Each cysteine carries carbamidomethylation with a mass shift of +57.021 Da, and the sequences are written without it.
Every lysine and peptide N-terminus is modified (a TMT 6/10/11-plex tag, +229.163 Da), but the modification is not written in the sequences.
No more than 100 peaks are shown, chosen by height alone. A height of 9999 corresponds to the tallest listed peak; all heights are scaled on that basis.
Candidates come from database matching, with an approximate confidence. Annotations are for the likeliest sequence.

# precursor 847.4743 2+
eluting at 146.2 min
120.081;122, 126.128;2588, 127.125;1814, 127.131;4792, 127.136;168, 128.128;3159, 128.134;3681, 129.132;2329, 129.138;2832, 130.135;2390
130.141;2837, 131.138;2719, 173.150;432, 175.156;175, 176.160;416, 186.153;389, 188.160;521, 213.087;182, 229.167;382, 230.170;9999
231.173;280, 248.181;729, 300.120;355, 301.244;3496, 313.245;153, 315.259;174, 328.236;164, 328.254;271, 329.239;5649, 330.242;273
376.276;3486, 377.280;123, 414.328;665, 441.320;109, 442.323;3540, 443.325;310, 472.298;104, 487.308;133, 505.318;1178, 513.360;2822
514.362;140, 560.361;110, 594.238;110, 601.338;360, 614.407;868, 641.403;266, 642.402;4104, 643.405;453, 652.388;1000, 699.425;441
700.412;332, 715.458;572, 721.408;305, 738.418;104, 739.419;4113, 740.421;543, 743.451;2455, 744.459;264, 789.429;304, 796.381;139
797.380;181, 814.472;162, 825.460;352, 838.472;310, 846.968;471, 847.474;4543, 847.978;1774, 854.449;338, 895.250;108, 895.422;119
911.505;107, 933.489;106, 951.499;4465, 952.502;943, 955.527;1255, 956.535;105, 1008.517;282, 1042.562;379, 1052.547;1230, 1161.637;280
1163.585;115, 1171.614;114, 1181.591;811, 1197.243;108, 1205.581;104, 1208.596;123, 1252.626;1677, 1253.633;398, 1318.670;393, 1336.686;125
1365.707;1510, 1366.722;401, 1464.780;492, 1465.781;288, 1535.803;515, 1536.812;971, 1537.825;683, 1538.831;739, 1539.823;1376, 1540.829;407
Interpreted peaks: 376.28 (y1 +K) | 505.32 (y2 +E) | 652.39 (y3 +F) | 739.42 (y4 +S) | 854.45 (y5 +D) | 951.50 (y6 +P) | 1052.55 (y7 +T) | 1181.59 (y8 +E) | 1252.63 (y9 +A) | 1365.71 (y10 +L) | 329.24 (b1 +V) | 442.32 (b2 +L) | 513.36 (b3 +A) | 642.40 (b4 +E) | 743.45 (b5 +T) | 955.53 (b7 +PD) | 1042.56 (b8 +S) | 1318.67 (b10 +FE) | 487.31 (y2-H2O) | 721.41 (y4-H2O) | 933.49 (y6-H2O) | 1163.59 (y8-H2O) | 1171.61 (b9-H2O) | 301.24 (a1) | 414.33 (a2) | 614.41 (a4) | 715.46 (a5) | 838.47 (precursor-H2O++) | 847.47 (precursor++) | 213.09 (int(PD)) | 300.12 (int(PDS)) | 120.08 (imm. F) | 230.17 (cleaved tag) | 126.13 (reporter ion) | 127.13 (reporter ion) | 127.13 (reporter ion) | 127.14 (reporter ion) | 128.13 (reporter ion) | 128.13 (reporter ion) | 129.13 (reporter ion) | 129.14 (reporter ion) | 130.14 (reporter ion) | 130.14 (reporter ion) | 131.14 (reporter ion) | 231.17 (cleaved tag M+1) | 330.24 (b1 M+1) | 377.28 (y1 M+1) | 443.33 (b2 M+1) | 514.36 (b3 M+1) | 643.41 (b4 M+1) | 740.42 (y4 M+1) | 744.46 (b5 M+1) | 847.98 (precursor++ M+1) | 952.50 (y6 M+1) | 956.54 (b7 M+1) | 1253.63 (y9 M+1) | 1366.72 (y10 M+1)
Call: VLAETPDSFEK
P(correct): 99%
Elemental formula: C71[13C]8H126N14[15N]2O24
Calculated mass: 1692.9340 Da
Protein: Nuclear pore complex protein Nup88 (NUP88, Q99567)

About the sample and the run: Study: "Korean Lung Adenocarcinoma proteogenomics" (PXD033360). Taxon: Homo sapiens. The protease used was trypsin. Spectra from Q Exactive, fragmentation method HCD.